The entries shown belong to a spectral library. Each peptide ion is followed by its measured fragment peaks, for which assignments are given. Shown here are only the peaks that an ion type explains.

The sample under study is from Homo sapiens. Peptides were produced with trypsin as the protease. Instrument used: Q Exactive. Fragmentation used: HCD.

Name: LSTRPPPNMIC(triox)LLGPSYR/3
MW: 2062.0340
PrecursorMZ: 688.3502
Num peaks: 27
112.086 5 imm R-NH3
127.086 8 GP-CO internal
136.075 47 imm Y
155.081 5 GP internal
158.092 5 y1-NH3
173.128 6 a2
175.118 26 y1
199.180 6 LL-CO internal
201.123 6 b2
212.102 5 PN internal
227.175 5 LL internal
458.271 40 b4
497.758 10 b9^2
522.266 30 y4
554.301 13 b10^2
562.263 6 y5-NH3
579.287 100 y5
629.798 10 b11^2
650.335 9 PPPNMI internal
692.371 45 y6
805.456 9 y7
835.476 4 a8
863.471 22 b8
956.441 8 y8
966.512 6 a9
994.512 12 b9
1258.588 5 b11
How sure: 90%

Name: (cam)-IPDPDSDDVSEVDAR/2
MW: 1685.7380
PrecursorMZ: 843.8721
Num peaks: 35
112.086 2 imm R-NH3
143.117 100 a1
158.092 5 y1-NH3
169.097 6 VS-H2O internal
175.118 14 y1
185.091 15 PD-CO internal
187.107 2 VS internal
213.086 18 PD internal
217.081 3 SE internal
229.129 4 y2-NH3
240.169 3 a2
246.155 54 y2
268.164 3 b2
300.118 2 PDS internal
318.091 2 DSD internal
328.113 2 DPD internal
344.153 2 y3-NH3
361.181 5 y3
383.191 8 b3
415.146 5 DPDS internal
460.250 5 y4
530.169 7 PDSDD internal
589.293 3 y5
652.781 12 y12^2
676.323 14 y6
758.821 18 y14^2
775.392 13 y7
835.359 2 p-NH3^2
890.418 9 y8
1005.444 5 y9
1092.475 14 y10
1207.503 6 y11
1304.554 34 y12
1419.584 9 y13
1516.634 12 y14
How sure: 90%

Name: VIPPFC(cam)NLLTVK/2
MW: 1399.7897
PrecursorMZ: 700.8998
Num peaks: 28
120.080 4 imm F
129.102 11 y1-H2O
130.086 5 y1-NH3
147.112 10 y1
173.128 2 TV-CO internal
183.148 3 IP-CO internal
185.164 11 a2
187.144 8 LT-CO internal
195.112 2 PP internal
201.123 2 TV internal
211.144 3 IP internal
213.159 6 b2
215.138 4 LT internal
217.133 3 PF-CO internal
245.128 2 PF internal
246.180 2 y2
347.229 2 y3
388.163 2 C(cam)NL internal
519.199 2 PFC(cam)N internal
546.298 4 y9^2
594.825 100 y10^2
616.252 3 PPFC(cam)N internal
632.287 2 PFC(cam)NL internal
729.338 3 PPFC(cam)NL internal
847.463 2 y7
994.538 2 y8
1091.588 5 y9
1188.639 9 y10
How sure: 99%

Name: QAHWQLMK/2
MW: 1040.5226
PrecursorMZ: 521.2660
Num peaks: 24
110.071 78 imm H
129.102 52 y1-H2O
130.086 34 y1-NH3
147.113 40 y1
159.091 13 imm W
172.108 6 a2
182.092 11 b2-H2O
209.103 8 AH internal
278.153 13 y2
315.145 8 WQ internal
317.147 7 b5-H2O^2
319.150 8 b3-H2O
320.134 25 b3-NH3
324.145 10 HW internal
337.161 11 b3
391.235 7 y3
421.718 16 y6^2
512.262 68 p-H2O^2
512.756 100 p-NH3^2
523.239 6 b4
633.285 6 b5-H2O
634.276 13 b5-NH3
705.371 11 y5
842.432 9 y6
How sure: 99%

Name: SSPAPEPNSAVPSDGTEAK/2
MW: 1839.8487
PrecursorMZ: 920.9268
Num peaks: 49
129.102 10 y1-H2O
130.086 5 y1-NH3
141.102 20 PA-CO internal
147.076 3 a2
147.112 8 y1
157.096 3 SP-CO internal
167.081 5 SP-H2O internal
169.096 29 PA internal
175.070 3 b2
184.107 4 PN-CO internal
185.091 7 SP internal
199.107 19 PE-CO internal
212.102 16 PN internal
218.149 12 y2
227.102 29 PE internal
254.112 20 b3-H2O
256.128 4 SPA internal
272.123 6 b3
273.119 3 NSA internal
281.123 5 PNS-H2O internal
298.139 3 APE internal
299.134 12 PNS internal
315.166 5 a4
325.150 7 b4-H2O
329.181 5 y3-H2O
343.161 15 b4
347.190 4 y3
357.138 3 PSDG internal
370.170 14 PNSA internal
395.191 13 PAPE internal
469.239 11 PNSAV internal
505.260 16 y5
587.227 6 PSDGTE internal
596.266 4 PEPNSA internal
620.286 5 y6
636.804 15 y13^2
707.317 5 y7
749.852 29 y15^2
786.360 9 y8-H2O
804.370 100 y8
833.896 40 y17^2
903.436 15 y9
911.923 5 p-H2O^2
912.422 7 p-NH3^2
974.474 6 y10
1037.485 14 b11
1061.507 8 y11
1272.602 33 y13
1498.696 17 y15
How sure: 99%